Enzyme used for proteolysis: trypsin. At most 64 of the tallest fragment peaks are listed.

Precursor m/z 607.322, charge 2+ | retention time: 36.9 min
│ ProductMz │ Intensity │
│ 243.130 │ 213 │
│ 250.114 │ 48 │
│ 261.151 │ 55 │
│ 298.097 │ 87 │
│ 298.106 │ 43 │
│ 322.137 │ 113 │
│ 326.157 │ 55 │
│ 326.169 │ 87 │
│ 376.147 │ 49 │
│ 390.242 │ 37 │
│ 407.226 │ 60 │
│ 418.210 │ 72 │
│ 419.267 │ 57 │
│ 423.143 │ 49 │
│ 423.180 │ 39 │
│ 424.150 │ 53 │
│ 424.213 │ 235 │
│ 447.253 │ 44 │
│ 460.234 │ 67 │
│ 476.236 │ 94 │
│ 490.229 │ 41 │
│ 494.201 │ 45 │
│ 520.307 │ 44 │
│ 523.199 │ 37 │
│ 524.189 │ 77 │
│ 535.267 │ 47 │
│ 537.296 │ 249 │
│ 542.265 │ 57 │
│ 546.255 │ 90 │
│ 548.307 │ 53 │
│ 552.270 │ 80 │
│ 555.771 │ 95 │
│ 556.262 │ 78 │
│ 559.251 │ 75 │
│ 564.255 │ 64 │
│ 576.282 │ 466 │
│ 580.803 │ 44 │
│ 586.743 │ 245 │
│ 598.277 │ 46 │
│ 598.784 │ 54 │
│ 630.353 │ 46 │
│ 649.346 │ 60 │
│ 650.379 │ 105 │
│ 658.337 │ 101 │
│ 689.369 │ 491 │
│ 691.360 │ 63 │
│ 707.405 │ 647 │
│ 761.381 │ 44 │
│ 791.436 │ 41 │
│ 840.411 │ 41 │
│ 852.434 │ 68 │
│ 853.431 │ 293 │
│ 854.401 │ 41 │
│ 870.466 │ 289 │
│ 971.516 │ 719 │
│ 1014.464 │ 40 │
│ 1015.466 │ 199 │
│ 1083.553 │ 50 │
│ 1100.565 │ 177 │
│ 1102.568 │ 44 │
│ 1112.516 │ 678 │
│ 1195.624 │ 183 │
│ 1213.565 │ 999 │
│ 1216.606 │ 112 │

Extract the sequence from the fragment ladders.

A precursor at m/z 607.322 with charge 2+ means a neutral mass of 1212.629 Da.

From a start of water plus a proton (19.018), the y ions read from the C-terminal end:
y2 261.151: +242.133 = tentatively E + L/I, or K + N, order unknown
y3 424.213: +163.062 = Y
y4 537.296: +113.083 = L/I
y5 650.379: +113.083 = L/I
y6 707.405: +57.026 = G
y7 870.466: +163.061 = Y
y8 971.516: +101.050 = T
y9 1100.565: +129.049 = E
Between the last y ion and the whole peptide (MH+): 113.07 = L/I

b series read N-terminus first; origin at a proton (1.007):
b2 243.130: +242.123 = tentatively E + L/I, or K + N, order unknown
b(n) 564.255: +321.125 = a stretch of undetermined residues

The steps fix LETYGLLY[242.133], where a mass stands for residues that they leave open. L is written for L/I.

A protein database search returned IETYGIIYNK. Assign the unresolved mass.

NK weighs 242.138, for the gap of 242.133.
Whole peptide: calculated 1212.639 Da, measured 1212.629.

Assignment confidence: high
Assigned peaks: 243.130 is b2; 261.151 is y2; 322.137 is int TYG; 326.169 is b3-H2O; 424.213 is y3; 447.253 is int YGII; 537.296 is y4; 542.265 is y9-NH3++; 546.255 is b5-H2O; 564.255 is b5; 650.379 is y5; 707.405 is y6; 853.431 is y7-NH3; 870.466 is y7; 971.516 is y8; 1083.553 is y9-NH3; 1100.565 is y9